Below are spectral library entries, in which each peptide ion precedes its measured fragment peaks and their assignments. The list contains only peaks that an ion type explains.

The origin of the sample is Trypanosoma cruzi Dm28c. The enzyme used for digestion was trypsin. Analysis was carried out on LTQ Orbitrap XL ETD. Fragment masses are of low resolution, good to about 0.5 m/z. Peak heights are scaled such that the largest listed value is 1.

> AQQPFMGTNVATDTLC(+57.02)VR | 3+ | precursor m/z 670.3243
328.17 [0.18] "b(3)"
434.17 [0.29] "y(3)"
537.95 [0.45] "b(10)^2+"
547.49 [0.25] "y(4)"
572.39 [0.13] "b(5)"
573.40 [0.16] "b(11)^2+"
623.77 [0.17] "b(12)^2+"
625.39 [0.14] "y(11)^2+"
703.11 [0.48] "b(6)"
704.20 [0.20] "b(6) isotope"
731.98 [0.35] "b(14)^2+"
763.35 [0.18] "y(6)"
788.42 [0.13] "b(15)^2+"
832.59 [1.00] "y(15)-H2O^2+"
841.30 [0.23] "y(15)^2+"
864.41 [0.22] "y(7)"
896.55 [0.47] "y(16)-H2O^2+"
935.55 [0.23] "y(8)"
Est. probability: 99%

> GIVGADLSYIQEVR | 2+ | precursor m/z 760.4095
274.28 [0.09] "y(2)"
398.28 [0.05] "b(5)"
403.34 [0.18] "y(3)"
495.35 [0.14] "b(6)-H2O or y(8)-H2O^2+"
513.37 [0.13] "b(6)"
531.35 [0.48] "y(4)"
532.38 [0.09] "y(4) isotope"
608.38 [0.12] "b(7)-H2O"
626.33 [0.29] "b(7)"
644.41 [0.50] "y(5)"
645.48 [0.11] "y(5) isotope"
666.55 [0.13] "y(12)-H2O^2+"
675.27 [0.44] "y(12)^2+"
713.33 [0.15] "b(8)"
714.41 [0.07] "b(8) isotope"
722.91 [0.40] "y(13)-H2O^2+"
807.45 [0.61] "y(6)"
808.50 [0.15] "y(6) isotope"
876.46 [0.22] "b(9)"
894.46 [1.00] "y(7)"
895.46 [0.36] "y(7) isotope"
971.62 [0.09] "b(10)-H2O"
972.59 [0.05] "b(10)-H2O isotope"
989.55 [0.18] "b(10)"
1007.63 [0.27] "y(8)"
1008.59 [0.15] "y(8) isotope"
1117.58 [0.09] "b(11)"
1118.54 [0.05] "b(11) isotope"
1122.59 [0.39] "y(9)"
1123.56 [0.09] "y(9) isotope"
1193.62 [0.08] "y(10)"
1250.58 [0.24] "y(11)"
1251.62 [0.13] "y(11) isotope"
Est. probability: 99%